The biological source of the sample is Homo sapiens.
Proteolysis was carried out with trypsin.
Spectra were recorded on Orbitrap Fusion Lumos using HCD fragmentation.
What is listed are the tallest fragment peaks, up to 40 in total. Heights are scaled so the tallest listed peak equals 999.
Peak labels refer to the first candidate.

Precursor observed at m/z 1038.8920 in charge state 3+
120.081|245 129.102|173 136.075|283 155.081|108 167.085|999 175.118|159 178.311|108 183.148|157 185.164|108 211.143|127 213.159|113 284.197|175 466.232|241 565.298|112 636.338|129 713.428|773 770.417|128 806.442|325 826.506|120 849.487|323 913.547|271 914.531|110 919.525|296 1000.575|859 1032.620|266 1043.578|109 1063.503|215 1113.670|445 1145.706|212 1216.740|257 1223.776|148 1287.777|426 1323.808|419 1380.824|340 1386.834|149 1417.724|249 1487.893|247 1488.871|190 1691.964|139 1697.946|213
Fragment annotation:
ion	m/z
y1 +R	175.118
y6	713.428
y7 +L	826.506
y8 +S	913.547
y9 +S	1000.575
y10 +I	1113.670
y12 +PI	1323.808
y13 +G	1380.824
y16 +PGY	1697.946
y16^2+	849.487
b2 +LV	213.159
b3 +A	284.197
b13	1417.724
a2	185.164
internal PG	155.081
internal PL-28	183.148
internal PL	211.143
imm F	120.081
imm Y	136.075
Peptide candidates:
* LVAAPLFELYDNAPGYGPIISSLPQLLSR (probable)
Mods: none; Molecular formula: C146H228N34O41; Share of listed intensity explained: 52%; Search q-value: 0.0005; Protein: Cleavage and polyadenylation specificity factor subunit 5 (NUDT21, O43809); Species: Homo sapiens; Precursor neutral mass: 3113.654 Da; Order not fixed by the main ion series: L1-V2, A4-A13, P14-Y16, P18-I19, P24-S28